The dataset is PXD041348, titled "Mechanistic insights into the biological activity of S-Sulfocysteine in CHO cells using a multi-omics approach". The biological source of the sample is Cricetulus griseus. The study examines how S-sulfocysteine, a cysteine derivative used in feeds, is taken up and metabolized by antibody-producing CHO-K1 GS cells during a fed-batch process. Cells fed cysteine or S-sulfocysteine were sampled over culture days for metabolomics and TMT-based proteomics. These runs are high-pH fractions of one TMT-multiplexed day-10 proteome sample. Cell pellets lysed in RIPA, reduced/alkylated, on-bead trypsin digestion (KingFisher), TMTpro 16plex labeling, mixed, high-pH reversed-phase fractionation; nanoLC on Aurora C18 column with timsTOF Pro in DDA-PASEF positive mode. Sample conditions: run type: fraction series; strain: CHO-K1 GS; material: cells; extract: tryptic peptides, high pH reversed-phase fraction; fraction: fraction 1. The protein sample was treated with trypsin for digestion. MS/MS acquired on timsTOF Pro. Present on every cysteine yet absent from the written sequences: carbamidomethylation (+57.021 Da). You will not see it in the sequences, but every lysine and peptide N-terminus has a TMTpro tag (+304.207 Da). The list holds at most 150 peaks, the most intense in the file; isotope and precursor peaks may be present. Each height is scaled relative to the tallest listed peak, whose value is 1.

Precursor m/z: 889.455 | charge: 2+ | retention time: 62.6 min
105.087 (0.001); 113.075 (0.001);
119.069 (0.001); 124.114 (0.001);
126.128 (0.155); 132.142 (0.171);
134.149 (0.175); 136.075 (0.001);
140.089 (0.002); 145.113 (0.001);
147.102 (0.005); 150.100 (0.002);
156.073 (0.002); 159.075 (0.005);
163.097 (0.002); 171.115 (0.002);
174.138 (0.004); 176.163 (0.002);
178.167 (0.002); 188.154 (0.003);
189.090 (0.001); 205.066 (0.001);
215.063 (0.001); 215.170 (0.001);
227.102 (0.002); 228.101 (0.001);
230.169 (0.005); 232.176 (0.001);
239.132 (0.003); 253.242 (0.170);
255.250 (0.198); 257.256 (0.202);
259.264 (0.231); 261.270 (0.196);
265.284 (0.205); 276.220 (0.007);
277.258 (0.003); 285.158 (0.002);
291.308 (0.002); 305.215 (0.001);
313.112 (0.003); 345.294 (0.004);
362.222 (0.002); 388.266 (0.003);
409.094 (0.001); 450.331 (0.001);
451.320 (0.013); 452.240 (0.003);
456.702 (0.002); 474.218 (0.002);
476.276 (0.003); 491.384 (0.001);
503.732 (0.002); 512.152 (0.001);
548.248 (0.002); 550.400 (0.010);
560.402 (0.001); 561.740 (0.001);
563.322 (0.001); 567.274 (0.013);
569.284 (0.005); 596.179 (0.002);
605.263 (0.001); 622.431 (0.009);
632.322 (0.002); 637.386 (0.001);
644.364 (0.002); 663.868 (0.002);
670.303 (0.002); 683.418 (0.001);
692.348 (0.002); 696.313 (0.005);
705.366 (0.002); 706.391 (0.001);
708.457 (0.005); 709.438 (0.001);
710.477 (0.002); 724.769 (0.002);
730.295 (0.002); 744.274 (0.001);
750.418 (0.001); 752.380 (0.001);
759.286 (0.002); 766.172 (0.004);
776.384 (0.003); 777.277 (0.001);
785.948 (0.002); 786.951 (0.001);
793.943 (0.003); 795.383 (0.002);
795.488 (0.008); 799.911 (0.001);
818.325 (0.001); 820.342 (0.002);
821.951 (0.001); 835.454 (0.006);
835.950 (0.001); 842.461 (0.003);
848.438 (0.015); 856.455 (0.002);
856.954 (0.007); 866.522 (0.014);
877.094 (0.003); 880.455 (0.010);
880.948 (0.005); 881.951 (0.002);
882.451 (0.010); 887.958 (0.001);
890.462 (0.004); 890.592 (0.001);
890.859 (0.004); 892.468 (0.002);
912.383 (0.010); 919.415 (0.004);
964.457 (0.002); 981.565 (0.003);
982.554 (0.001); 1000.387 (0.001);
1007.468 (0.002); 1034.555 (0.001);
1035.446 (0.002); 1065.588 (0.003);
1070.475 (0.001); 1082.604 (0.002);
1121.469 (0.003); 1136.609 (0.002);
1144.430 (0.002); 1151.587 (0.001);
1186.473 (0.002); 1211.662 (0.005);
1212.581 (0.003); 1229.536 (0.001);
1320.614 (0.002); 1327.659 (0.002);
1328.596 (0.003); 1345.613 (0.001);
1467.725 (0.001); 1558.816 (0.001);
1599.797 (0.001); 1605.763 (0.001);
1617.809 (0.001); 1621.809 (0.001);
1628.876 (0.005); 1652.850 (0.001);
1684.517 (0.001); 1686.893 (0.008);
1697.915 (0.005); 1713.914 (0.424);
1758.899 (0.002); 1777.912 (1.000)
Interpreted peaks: 451.32 y1+, 708.46 y4+, 795.49 y5+, 866.52 y6+, 981.57 y7+, 1082.60 y8+, 1211.66 y9+, 567.27 b2+, 696.31 b3+, 912.38 b5+, 1070.48 b7+, 1065.59 y8-NH3+, 632.32 b3-CH4SO+, 880.46 prec-H2O++, 1777.91 prec+, 305.22 tag ion, 126.13 reporter ion, 132.14 reporter ion, 134.15 reporter ion
Ranked matches: {"M(ox)DETDASSAVK": "high"}
Formula: C61[13C]14H126N14[15N]4O28S
Theoretical neutral mass: 1776.9061 Da
Cleavages seen: 7 of 10
Protein: TAR DNA-binding protein 43 (Tardbp, A0A8C2LUF5)
Species: Cricetulus griseus
Residues the ladder does not order: M1-D2, S8-V10